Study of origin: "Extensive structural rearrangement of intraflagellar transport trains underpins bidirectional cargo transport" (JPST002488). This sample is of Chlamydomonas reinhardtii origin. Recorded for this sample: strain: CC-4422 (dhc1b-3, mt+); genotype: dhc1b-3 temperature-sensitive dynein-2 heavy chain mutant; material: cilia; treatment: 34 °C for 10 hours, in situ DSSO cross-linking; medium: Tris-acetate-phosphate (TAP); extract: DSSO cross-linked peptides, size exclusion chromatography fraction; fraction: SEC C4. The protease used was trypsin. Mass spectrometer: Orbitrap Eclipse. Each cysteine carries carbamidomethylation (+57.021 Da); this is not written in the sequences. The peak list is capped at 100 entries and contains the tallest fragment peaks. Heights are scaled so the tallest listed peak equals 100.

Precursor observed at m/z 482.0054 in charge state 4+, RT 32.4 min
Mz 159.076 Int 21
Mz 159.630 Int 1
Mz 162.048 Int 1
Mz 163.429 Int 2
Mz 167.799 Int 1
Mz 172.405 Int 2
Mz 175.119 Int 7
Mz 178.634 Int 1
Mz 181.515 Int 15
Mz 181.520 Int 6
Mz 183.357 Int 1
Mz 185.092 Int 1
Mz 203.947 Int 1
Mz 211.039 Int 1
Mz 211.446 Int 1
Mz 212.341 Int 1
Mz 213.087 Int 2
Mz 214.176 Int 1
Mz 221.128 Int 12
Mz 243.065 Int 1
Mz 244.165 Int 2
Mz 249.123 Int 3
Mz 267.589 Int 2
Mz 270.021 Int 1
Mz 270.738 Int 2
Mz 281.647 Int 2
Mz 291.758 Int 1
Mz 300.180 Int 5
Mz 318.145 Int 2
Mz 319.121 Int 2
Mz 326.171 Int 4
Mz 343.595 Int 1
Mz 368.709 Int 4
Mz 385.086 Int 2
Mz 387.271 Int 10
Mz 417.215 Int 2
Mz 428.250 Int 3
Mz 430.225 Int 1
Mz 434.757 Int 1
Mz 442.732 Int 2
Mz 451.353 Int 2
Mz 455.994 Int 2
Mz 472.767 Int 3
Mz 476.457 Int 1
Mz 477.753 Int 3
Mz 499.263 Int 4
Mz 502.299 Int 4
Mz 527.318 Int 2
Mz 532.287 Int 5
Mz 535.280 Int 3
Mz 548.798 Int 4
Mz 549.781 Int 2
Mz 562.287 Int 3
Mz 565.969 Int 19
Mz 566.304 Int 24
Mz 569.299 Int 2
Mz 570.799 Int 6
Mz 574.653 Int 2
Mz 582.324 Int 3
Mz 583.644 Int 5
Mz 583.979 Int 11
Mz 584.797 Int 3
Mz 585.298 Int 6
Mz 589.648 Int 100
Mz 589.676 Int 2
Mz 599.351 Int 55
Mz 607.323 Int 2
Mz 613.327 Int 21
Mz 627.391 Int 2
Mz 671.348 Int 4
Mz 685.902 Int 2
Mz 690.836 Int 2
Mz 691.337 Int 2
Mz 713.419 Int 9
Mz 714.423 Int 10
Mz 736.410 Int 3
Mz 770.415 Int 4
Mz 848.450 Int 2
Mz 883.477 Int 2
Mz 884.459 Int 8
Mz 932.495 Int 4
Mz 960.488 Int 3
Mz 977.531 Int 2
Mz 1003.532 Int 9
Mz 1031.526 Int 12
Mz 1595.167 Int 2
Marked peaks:
  175.119 y1 +R
  387.271 y3 +LV
  502.299 y4 +D
  599.351 y5 +P
  300.180 y5++
  736.410 y6 +H
  368.709 y6++
  883.477 y7 +F
  499.263 y8++ +N
  548.798 y9++ +V
  532.287 y13+++
  848.450 y14++ +T
  565.969 y14+++
  589.648 y15+++ +A
  159.076 b2 +SA
  582.324 y5-NH3
  477.753 p-NH3++++
  185.092 int PD-CO
  213.087 int PD
  326.171 int PDL
  566.304 y14+++ iso1
Peptide candidates:
1. SAATNRVEVNFHPDLVR [0.99]
Mods: none | Theoretical neutral mass: 1923.9915 Da | Error: +0.5 ppm | Explained intensity: 55% | Bond coverage: 11 of 16 | Precursor neutral mass: 1923.992 Da